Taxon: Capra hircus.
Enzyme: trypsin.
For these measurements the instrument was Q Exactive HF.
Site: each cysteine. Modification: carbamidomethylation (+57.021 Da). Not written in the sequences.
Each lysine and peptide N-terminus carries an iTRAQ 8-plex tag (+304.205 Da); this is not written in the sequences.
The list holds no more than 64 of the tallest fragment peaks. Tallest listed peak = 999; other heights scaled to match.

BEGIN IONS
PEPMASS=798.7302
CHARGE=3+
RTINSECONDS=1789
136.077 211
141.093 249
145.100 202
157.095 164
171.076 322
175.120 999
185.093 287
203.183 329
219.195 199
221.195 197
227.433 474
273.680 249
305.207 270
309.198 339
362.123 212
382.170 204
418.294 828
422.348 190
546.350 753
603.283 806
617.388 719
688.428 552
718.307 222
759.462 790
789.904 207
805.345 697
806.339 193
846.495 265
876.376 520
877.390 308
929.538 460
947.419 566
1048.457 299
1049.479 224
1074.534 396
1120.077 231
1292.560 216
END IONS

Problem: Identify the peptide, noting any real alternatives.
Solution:
#1 IQAAASTPSNTTAASDANAGDR (99%)

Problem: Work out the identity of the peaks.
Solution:
157.095  internal PS-28
175.120  y1
185.093  internal PS
418.294  b1
546.350  b2
603.283  y6
617.388  b3
688.428  b4
718.307  y7
759.462  b5
805.345  y8
846.495  b6
876.376  y9
929.538  b7-18
947.419  y10
1048.457  y11

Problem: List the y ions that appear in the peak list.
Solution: y1, y6, y7, y8, y9, y10 and y11.

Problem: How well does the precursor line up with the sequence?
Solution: Calculated m/z: 798.7315; error: -1.6 ppm.